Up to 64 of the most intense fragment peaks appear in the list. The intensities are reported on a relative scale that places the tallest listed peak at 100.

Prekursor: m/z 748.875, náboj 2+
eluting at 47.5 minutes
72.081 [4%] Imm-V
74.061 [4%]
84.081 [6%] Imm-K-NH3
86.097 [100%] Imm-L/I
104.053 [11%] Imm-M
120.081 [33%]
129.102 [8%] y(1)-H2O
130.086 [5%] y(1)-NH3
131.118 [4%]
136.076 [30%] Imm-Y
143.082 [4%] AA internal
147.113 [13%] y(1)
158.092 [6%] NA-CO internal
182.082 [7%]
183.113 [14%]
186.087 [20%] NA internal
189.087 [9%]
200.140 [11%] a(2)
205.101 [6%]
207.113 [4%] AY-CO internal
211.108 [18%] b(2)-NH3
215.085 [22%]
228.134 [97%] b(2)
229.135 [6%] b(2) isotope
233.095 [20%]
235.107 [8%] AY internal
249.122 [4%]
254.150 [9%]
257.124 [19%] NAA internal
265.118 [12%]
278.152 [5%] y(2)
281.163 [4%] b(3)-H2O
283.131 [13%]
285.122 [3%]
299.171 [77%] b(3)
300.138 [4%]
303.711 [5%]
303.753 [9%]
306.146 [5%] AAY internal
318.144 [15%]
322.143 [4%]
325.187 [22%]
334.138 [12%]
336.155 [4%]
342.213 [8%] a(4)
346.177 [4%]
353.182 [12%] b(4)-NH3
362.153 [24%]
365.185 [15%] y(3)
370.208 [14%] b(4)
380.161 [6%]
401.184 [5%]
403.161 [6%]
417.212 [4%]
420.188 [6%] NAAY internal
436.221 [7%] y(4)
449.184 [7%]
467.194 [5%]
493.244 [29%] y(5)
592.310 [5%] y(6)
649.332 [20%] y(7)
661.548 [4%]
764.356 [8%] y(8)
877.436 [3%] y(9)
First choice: LNAAYSLDGVGASMK
Match confidence: 99%
Modified residues: none
Elemental formula: C64H105N17O22S
Intensity explained: 66%
Cleavages seen: 12 of 14
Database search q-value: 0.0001
Protein match: LytR-Cps2A-Psr (LCP) family (Peptidoglyca n teichoic acid transferase) (Cps2a) (FTRO_0041500, A0A3F3H9F5)
Residues: 142-156
Taxon: Fructobacillus tropaeoli
Observed mass: 1495.735 Da
Order taken from the database: L1-N2, Y5-S6

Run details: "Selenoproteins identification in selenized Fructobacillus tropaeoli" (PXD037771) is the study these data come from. The sample was sourced from Fructobacillus tropaeoli. Experimental condition: strain: CRL 2034; material: cell-free extract; medium: MRSf; time: 24 h growth; extract: size-exclusion chromatography selenium peak fraction, trypsin digest. Digestion enzyme: trypsin. The instrument was Q Exactive HF, and the fragmentation method was HCD.